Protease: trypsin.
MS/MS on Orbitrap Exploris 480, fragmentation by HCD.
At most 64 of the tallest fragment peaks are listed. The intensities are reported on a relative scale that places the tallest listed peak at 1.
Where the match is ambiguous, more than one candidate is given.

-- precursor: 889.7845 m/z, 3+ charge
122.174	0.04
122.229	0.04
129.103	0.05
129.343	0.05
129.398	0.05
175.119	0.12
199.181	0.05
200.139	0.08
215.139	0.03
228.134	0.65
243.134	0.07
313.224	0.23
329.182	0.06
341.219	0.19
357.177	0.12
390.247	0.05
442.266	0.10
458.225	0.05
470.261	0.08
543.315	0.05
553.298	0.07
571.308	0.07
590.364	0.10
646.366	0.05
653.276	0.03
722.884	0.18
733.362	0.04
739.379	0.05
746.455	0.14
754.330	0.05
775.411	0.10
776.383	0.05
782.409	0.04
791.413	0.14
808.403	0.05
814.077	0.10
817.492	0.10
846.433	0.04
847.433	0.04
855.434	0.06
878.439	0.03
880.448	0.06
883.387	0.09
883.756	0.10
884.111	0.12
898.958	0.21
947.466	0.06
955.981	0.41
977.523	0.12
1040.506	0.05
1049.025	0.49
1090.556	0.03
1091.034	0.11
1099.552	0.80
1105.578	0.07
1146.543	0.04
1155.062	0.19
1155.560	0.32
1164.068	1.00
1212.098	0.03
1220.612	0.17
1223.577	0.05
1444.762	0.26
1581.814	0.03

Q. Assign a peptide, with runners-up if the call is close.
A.
1. GGLIETWNSQHPELQC(cam)AGVTVSKR (confidence 0.99)

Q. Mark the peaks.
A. 175.119 = y1+, 200.139 = a3+, 215.139 = int. IE-CO, 228.134 = b3+, 243.134 = int. IE, 313.224 = a4+, 329.182 = int. AGVT, 341.219 = b4+, 390.247 = y3+, 442.266 = a5+, 470.261 = b5+, 543.315 = a6+, 553.298 = y10++, 571.308 = b6+, 590.364 = y5+, 722.884 = y13++, 739.379 = b7-H2O+, 746.455 = y7+, 782.409 = y14-H2O++, 791.413 = y14++, 814.077 = y21+++, 817.492 = y8+, 846.433 = y15-H2O++, 855.434 = y15++, 884.111 = precursor-NH3+++, 898.958 = y16++, 947.466 = y17-NH3++, 955.981 = y17++, 977.523 = y9+, 1040.506 = y18-NH3++, 1049.025 = y18++, 1091.034 = y19-NH3++, 1099.552 = y19++, 1105.578 = y10+, 1155.062 = y20-H2O++, 1155.560 = y20-NH3++, 1164.068 = y20++, 1212.098 = y21-NH3++, 1220.612 = y21++, 1223.577 = b11+, 1444.762 = y13+, 1581.814 = y14+